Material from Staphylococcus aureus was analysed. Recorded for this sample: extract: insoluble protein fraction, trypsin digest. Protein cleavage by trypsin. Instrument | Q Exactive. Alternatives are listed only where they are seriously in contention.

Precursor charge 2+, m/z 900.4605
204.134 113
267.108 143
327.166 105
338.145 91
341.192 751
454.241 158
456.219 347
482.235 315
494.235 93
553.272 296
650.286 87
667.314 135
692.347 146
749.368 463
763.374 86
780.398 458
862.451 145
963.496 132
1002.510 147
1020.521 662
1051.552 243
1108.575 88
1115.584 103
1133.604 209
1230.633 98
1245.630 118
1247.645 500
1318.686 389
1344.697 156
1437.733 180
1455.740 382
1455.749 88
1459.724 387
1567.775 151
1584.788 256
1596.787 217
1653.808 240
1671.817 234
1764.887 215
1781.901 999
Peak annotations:
mz,ion
204.134,y2
267.108,internal EH
327.166,b3-H2O
338.145,internal EHA
341.192,y3
454.241,a4
456.219,y4
482.235,b4
553.272,b5
650.286,b6-NH3
667.314,b6
692.347,y6
749.368,y7
763.374,b7-NH3
780.398,b7
862.451,y8
963.496,y9
1002.510,y10-H2O
1020.521,y10
1051.552,b10
1108.575,b11
1115.584,y11-H2O
1133.604,y11
1245.630,b12
1247.645,y12
1318.686,y13
1344.697,b13
1437.733,y14-H2O
1455.749,y14
1459.724,b14
1584.788,y15
1596.787,b15
1653.808,b16
Peptide call: SKEHANIGTIGHVDHGK, 99%
PTMs: none | Chemical formula: C76H122N26O25 | Monoisotopic mass: 1798.9074 Da | Mass error: -0.6 ppm | Bond coverage: 15 of 16 | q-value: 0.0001 | Protein: Elongation factor Tu (tuf, P64028) | Protein's organism: Staphylococcus aureus | Residues the ladder does not order: S1-K2